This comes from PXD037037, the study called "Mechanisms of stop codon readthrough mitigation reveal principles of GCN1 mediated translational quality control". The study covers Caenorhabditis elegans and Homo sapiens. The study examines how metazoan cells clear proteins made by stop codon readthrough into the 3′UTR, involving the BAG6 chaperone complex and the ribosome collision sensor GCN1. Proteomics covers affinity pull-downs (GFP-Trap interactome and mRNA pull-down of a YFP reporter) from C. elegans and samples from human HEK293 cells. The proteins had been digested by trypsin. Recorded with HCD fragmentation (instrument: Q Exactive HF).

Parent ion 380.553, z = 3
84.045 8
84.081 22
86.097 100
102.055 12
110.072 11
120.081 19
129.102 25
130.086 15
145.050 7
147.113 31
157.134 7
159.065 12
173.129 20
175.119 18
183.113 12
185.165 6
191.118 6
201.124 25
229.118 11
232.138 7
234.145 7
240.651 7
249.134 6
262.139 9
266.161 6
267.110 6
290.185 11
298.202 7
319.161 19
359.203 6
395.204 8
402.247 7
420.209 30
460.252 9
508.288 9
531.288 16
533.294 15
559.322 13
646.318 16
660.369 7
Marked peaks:
- y1, 147.113
- y2, 262.139
- y3, 319.161
- y4, 420.209
- y5, 533.294
- b2, 266.161
- b3, 395.204
- b4, 508.288
- y1-18, 129.102
- y1-17, 130.086
- b2-17, 249.134
- b7-18^2, 402.247
- int(HE), 267.110
- immonium E-18, 84.045
- immonium K-17, 84.081
- immonium L/I, 86.097
- immonium E, 102.055
- immonium H, 110.072
Candidate: KHEIVLTGDK
Posterior probability: 0.99
Share of listed intensity explained: 58%
Bond coverage: 8 of 9
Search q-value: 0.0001
Protein: EGF-like domain-containing protein (gldi-2, Q7JP80)
Location: 560-569
Organism: Caenorhabditis elegans
Precursor neutral mass: 1138.637 Da